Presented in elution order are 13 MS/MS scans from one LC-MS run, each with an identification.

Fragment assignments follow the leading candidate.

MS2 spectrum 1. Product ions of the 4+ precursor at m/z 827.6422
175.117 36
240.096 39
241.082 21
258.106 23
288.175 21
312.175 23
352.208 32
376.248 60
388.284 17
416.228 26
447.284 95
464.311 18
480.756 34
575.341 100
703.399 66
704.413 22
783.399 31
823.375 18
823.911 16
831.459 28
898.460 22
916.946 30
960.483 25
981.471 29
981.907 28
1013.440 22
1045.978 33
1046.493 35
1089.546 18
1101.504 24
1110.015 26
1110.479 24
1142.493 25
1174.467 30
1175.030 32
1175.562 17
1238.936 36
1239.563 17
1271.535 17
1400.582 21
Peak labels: y1 +R = 175.117; y2 +H = 312.175; y6 = 783.399; y8 +DD = 1013.440; y9 +E = 1142.493; y10 +E = 1271.535; y11 +E = 1400.582; y12^2 +K[TMTpro] = 916.946; y13^2 +E = 981.471; y14^2 +E = 1045.978; y15^2 +Q = 1110.015; b1 +[TMTpro]-A = 376.248; b2 +A = 447.284; b3 +Q = 575.341; b4 +Q = 703.399; b5 +Q = 831.459; b6 +E = 960.483; b7 +E = 1089.546; y15-17^2 = 1101.504; prec-17^4 = 823.375; internal QE-18 = 240.096; internal QE = 258.106
Rank 1: [TMTpro]-AAQQQEEQEEK[TMTpro]EEEDDEQTLHR
Match confidence: 99%
Chemical formula: C123[13C]14H217N35[15N]4O55; Precursor error: -10.2 ppm; Neutral mass: 3306.540 Da; Residues the ladder does not order: E17-L20

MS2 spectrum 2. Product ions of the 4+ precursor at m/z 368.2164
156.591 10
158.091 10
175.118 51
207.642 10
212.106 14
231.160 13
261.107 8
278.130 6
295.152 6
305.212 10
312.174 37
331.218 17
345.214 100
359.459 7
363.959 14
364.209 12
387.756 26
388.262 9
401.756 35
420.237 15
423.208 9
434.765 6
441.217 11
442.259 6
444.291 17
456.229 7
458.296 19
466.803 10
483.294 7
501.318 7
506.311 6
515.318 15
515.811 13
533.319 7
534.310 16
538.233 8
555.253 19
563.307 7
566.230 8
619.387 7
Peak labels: y1 +R = 175.118; y2 +H = 312.174; y2^2 = 156.591; y3 +E = 441.217; y4 +N = 555.253; y4^2 = 278.130; b1^2 +[TMTpro]-R = 231.160; b3^2 +VE = 345.214; b4^2 +I = 401.756; b5^2 +L = 458.296; b6^2 +N = 515.318; y1-17 = 158.091; y2-17 = 295.152; y3-18 = 423.208; y3-18^2 = 212.106; y4-17 = 538.233; b6-18^2 = 506.311; prec-17^4 = 363.959; tag ion = 305.212; prec-17^4 M+1 = 364.209
Rank 1: [TMTpro]-RVEILNEHR
Match confidence: 99%
Chemical formula: C57[13C]7H109N19[15N]2O18; Precursor error: -4.8 ppm; Neutral mass: 1468.836 Da; Residues the ladder does not order: V2-E3

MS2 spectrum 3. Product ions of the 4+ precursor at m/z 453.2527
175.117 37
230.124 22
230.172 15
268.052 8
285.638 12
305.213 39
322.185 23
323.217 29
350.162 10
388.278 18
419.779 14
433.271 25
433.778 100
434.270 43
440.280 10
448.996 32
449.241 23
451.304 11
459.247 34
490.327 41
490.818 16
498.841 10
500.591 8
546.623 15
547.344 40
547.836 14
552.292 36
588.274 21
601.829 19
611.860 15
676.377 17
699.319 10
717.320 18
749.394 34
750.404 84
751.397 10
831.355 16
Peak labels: y1 +R = 175.117; y2 +F = 322.185; y3 +H = 459.247; y3^2 = 230.124; y4 +E = 588.274; y5 +E = 717.320; y6 +N = 831.355; b2^2 +[TMTpro]-EK[TMTpro] = 433.778; b3^2 +L = 490.327; b4^2 +N = 547.344; b5^2 +E = 611.860; b6^2 +E = 676.377; y4-18^2 = 285.638; y5-18 = 699.319; y5-18^2 = 350.162; prec-17^4 = 448.996; tag ion = 305.213
Rank 1: [TMTpro]-EK[TMTpro]LNEEHFR
Match confidence: 99%
Chemical formula: C68[13C]14H130N18[15N]4O23; Precursor error: -11.8 ppm; Neutral mass: 1808.982 Da; Residues the ladder does not order: E1-K2

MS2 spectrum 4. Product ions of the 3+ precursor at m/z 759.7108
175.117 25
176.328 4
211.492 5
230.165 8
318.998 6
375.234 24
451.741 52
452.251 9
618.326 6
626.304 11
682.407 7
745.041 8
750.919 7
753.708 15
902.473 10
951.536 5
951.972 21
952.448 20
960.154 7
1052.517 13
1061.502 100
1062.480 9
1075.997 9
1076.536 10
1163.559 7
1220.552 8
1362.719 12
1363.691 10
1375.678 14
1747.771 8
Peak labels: y1 +R = 175.117; y3 +TV = 375.234; y5 +QD = 618.326; y7 +QR = 902.473; y7^2 = 451.741; y10^2 +AYD = 626.304; b3 +[TMTpro]-YTI = 682.407; b9 = 1375.678; b13^2 = 951.972; y9-17 = 1163.559; prec-18^3 = 753.708
Rank 1: [TMTpro]-YTISQEAYDQRQDTVR
Match confidence: 90%
Chemical formula: C91[13C]7H154N26[15N]2O34; Precursor error: -11.1 ppm; Neutral mass: 2276.111 Da; Residues the ladder does not order: Y1-I3, S4-E6, A7-D9, Q10-R11, Q12-D13, T14-V15

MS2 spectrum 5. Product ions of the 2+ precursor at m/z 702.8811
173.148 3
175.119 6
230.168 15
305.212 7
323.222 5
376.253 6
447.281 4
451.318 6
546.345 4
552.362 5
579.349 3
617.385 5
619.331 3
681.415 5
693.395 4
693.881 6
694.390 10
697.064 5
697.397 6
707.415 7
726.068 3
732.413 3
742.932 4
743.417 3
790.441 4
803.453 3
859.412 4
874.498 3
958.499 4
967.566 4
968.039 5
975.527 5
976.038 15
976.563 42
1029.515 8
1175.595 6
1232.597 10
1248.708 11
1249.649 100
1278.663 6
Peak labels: y1 +R = 175.119; y7 = 859.412; y8 +V = 958.499; y9 +A = 1029.515; b1 +[TMTpro]-A = 376.253; b2 +A = 447.281; b3 +V = 546.345; b4 +A = 617.385; b5 +W = 803.453; b6 +A = 874.498; prec-18^2 = 693.881; tag ion = 305.212
Rank 1: [TMTpro]-AAVAWANQNR
Match confidence: 90%
Chemical formula: C55[13C]7H98N18[15N]2O17; Precursor error: -8.4 ppm; Neutral mass: 1403.748 Da; Residues the ladder does not order: N7-N9

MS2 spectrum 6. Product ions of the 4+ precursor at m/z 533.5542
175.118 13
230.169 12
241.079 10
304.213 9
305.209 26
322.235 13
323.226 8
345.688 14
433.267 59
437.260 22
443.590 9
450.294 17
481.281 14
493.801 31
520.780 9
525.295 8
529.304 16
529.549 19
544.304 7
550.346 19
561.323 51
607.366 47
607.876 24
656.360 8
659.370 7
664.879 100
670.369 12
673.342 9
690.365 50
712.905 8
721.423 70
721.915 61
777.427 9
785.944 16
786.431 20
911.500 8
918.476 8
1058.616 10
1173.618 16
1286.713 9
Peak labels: y1 +R = 175.118; y2^2 +K[TMTpro] = 304.213; y4^2 +HE = 437.260; y5^2 +L = 493.801; y6^2 +L = 550.346; y7^2 +N = 607.366; y8^2 +D = 664.879; y8^3 = 443.590; y9^2 +L = 721.423; y9^3 = 481.281; y10^2 +E = 785.944; b1 +[TMTpro]-Q = 433.267; b2 +Q = 561.323; b3 +E = 690.365; b5 +LD = 918.476; y8-17^2 = 656.360; y9-17^2 = 712.905; y10-17^2 = 777.427; b2-17 = 544.304; b3-17 = 673.342; b4-17 = 786.431; prec-17^4 = 529.304
Rank 1: [TMTpro]-QQELDNLLHEK[TMTpro]R
Match confidence: 99%
Chemical formula: C80[13C]14H157N23[15N]4O28; Precursor error: -7.8 ppm; Neutral mass: 2130.188 Da; Residues the ladder does not order: H9-E10

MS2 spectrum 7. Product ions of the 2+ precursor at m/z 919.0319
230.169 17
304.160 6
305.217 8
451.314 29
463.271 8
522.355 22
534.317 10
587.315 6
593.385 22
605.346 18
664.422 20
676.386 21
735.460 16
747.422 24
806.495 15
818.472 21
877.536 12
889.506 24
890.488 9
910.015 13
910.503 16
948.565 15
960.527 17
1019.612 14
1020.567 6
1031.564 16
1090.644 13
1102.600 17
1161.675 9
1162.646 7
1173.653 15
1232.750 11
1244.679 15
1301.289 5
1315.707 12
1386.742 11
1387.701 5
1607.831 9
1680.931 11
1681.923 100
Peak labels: y1 +K[TMTpro] = 451.314; y2 +A = 522.355; y3 +A = 593.385; y4 +A = 664.422; y5 +A = 735.460; y6 +A = 806.495; y7 +A = 877.536; y8 +A = 948.565; b5 = 889.506; b6 +A = 960.527; b7 +A = 1031.564; b8 +A = 1102.600; b9 +A = 1173.653; b10 +A = 1244.679; b11 +A = 1315.707; b12 +A = 1386.742; prec-18^2 = 910.015; prec-17^2 = 910.503
Rank 1: [TMTpro]-PLTWSAAAAAAAK[TMTpro]
Match confidence: 90%
Chemical formula: C72[13C]14H139N17[15N]4O22; Precursor error: -14.3 ppm; Neutral mass: 1836.049 Da; Residues the ladder does not order: P1-S5

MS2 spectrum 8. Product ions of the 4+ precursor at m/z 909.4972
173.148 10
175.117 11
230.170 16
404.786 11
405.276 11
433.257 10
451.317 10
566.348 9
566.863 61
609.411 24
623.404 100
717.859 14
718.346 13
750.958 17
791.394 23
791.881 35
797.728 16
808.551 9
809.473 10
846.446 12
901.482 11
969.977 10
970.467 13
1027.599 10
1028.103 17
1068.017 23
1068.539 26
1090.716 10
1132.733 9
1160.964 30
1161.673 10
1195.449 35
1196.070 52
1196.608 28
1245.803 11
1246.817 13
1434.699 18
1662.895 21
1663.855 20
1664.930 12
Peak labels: y1 +R = 175.117; y4^2 +EK[TMTpro]E = 433.257; y9 = 1434.699; y9^2 = 717.859; y10^2 +F = 791.394; y13^2 +LED = 969.977; y15^2 +PV = 1068.017; b2 +[TMTpro]-K[TMTpro]A = 808.551; b2^2 = 404.786; b5 +PLN = 1132.733; b5^2 = 566.863; b6 +I = 1245.803; b6^2 = 623.404; b9^2 +PGT = 750.958; b14^2 = 1027.599; b14^2 M+1 = 1028.103; b6 M+1 = 1246.817
Rank 1: [TMTpro]-K[TMTpro]APLNIPGTPVLEDFPQNDDEK[TMTpro]ER
Match confidence: 90%
Chemical formula: C143[13C]21H263N35[15N]6O50; Precursor error: -6.2 ppm; Neutral mass: 3633.960 Da; Residues the ladder does not order: K1-A2, P3-N5, P7-T9, P10-V11, L12-D14, P16-D20, E21-E23

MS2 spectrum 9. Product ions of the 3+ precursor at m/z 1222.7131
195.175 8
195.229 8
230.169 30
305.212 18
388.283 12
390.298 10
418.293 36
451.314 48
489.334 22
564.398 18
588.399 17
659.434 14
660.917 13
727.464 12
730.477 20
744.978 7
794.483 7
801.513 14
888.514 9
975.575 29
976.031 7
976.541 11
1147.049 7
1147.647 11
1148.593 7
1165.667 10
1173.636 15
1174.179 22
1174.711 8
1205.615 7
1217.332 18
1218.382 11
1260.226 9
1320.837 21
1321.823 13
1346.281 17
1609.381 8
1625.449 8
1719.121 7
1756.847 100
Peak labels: y1 +K[TMTpro] = 451.314; y2 +I = 564.398; y3 +Y = 727.464; y5 +TF = 975.575; y7 +GD = 1147.647; y15^2 = 1173.636; b1 +[TMTpro]-I = 418.293; b2 +A = 489.334; b3 +V = 588.399; b4 +A = 659.434; b5 +A = 730.477; b6 +A = 801.513; b8 +SK[TMTpro] = 1320.837; b8^2 = 660.917; b10^2 +PA = 744.978; b18^2 = 1346.281; a1 = 390.298; tag ion = 305.212
Rank 1: [TMTpro]-IAVAAASK[TMTpro]PAVEIK[TMTpro]QEGDTFYIK[TMTpro]
Match confidence: 99%
Chemical formula: C144[13C]28H281N31[15N]8O46; Precursor error: -10.2 ppm; Neutral mass: 3665.117 Da; Residues the ladder does not order: S7-K8, P9-A10, V11-E16, G17-D18, T19-F20

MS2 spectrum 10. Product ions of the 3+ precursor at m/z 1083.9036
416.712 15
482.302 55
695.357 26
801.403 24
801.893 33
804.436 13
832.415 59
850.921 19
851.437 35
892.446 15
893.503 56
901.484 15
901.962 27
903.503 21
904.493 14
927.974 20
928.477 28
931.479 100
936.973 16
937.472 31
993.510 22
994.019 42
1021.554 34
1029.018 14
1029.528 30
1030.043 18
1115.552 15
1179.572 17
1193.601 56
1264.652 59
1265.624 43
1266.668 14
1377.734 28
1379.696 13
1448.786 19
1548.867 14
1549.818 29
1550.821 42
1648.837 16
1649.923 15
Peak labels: y4 = 482.302; y8 = 893.503; y9 +Q = 1021.554; y11 +GD = 1193.601; y12 +A = 1264.652; y13 +L = 1377.734; y14 +A = 1448.786; y15 +T = 1549.818; b4 = 695.357; b5 +H = 832.415; b5^2 = 416.712; b6 +V = 931.479; b12^2 = 801.403; b13^2 +V = 850.921; b15^2 +TA = 936.973; b16^2 +L = 993.510; b17^2 +A = 1029.018; b14-18^2 = 892.446; b15-18^2 = 927.974; b15-18^2 M+1 = 928.477; b15^2 M+1 = 937.472; b16^2 M+1 = 994.019; b17^2 M+1 = 1029.528; y15 M+1 = 1550.821
Rank 1: [TMTpro]-FGGEHVPNSPFQVTALAGDQPSVQPPLR
Match confidence: 90%
Chemical formula: C140[13C]7H226N38[15N]2O43; Precursor error: -0.4 ppm; Neutral mass: 3248.689 Da; Residues the ladder does not order: F1-E4, P7-Q12, G18-D19, P21-Q24, P25-R28

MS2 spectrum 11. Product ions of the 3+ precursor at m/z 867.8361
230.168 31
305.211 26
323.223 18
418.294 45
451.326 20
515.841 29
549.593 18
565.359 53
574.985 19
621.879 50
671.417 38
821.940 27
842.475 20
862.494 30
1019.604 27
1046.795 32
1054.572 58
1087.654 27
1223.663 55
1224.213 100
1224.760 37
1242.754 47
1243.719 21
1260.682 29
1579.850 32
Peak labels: y3^2 +K[TMTpro]FK[TMTpro] = 515.841; y5 +PD = 1242.754; y5^2 = 621.879; y6^2 +V = 671.417; b1 +[TMTpro]-L = 418.294; b2 +F = 565.359; b8 = 1260.682; y5-18 = 1224.760; tag ion = 305.211
Rank 1: [TMTpro]-LFPLNQQDVPDK[TMTpro]FK[TMTpro]
Match confidence: 90%
Chemical formula: C103[13C]21H196N22[15N]6O31; Precursor error: -10.9 ppm; Neutral mass: 2600.486 Da; Residues the ladder does not order: P3-D8, P10-D11, K12-K14

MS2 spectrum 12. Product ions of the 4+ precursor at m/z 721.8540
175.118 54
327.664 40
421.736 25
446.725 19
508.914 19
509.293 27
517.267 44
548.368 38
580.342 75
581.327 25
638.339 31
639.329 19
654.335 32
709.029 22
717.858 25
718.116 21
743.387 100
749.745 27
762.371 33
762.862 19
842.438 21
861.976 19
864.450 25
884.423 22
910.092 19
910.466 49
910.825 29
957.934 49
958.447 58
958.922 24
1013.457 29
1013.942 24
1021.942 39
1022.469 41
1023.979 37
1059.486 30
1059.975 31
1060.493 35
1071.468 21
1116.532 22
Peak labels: y1 +R = 175.118; y4 +NLD = 517.267; y5 +H = 654.335; y5^2 = 327.664; y13^2 = 762.371; y15^2 +ED = 884.423; y16^2 +F = 957.934; b2 +[TMTpro]-GF = 509.293; b3 +A = 580.342; b4 +Y = 743.387; b15^2 = 1023.979; b16^2 +A = 1059.486; y17-17^2 = 1013.457
Rank 1: [TMTpro]-GFAYVQFEDVRDAEDALHNLDR
Match confidence: 90%
Chemical formula: C121[13C]7H191N33[15N]2O41; Precursor error: -8.4 ppm; Neutral mass: 2883.387 Da; Residues the ladder does not order: G1-F2, V5-Q6, E8-D9, V10-D15, N19-D21

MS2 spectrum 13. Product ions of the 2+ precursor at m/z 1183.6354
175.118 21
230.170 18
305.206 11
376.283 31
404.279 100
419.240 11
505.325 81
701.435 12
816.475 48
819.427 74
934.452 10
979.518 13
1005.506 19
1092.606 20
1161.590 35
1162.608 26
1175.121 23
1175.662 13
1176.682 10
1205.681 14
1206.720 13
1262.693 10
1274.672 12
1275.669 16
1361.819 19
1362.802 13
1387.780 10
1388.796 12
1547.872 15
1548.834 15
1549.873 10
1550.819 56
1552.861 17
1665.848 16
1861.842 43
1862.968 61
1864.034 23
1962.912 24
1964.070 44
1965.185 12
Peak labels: y1 +R = 175.118; y3 +LM = 419.240; y7 = 819.427; y8 +D = 934.452; y9 +A = 1005.506; y11 +GV = 1161.590; y12 +L = 1274.672; y13 +L = 1387.780; y14 +Y = 1550.819; y15 +D = 1665.848; b1 +[TMTpro]-V = 404.279; b2 +T = 505.325; b5 +PVD = 816.475; b7 +YL = 1092.606; b10 +LGV = 1361.819; b12 +AD = 1547.872; a1 = 376.283; prec-17^2 = 1175.121; y12 M+1 = 1275.669
Rank 1: [TMTpro]-VTPVDYLLGVADLTGELMR
Match confidence: 99%
Chemical formula: C100[13C]7H177N23[15N]2O32S; Precursor error: -13.7 ppm; Neutral mass: 2365.256 Da; Residues the ladder does not order: P3-V4, G9-V10, L13-E16, L17-M18

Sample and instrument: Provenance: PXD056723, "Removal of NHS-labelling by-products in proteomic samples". Organisms in this study: Homo sapiens and Bos taurus. Sample conditions: strain: Expi293; material: cell line tryptic peptides; treatment: Tris quench. Proteins were proteolysed with trypsin. Fragmentation: HCD; instrument: Orbitrap Ascend.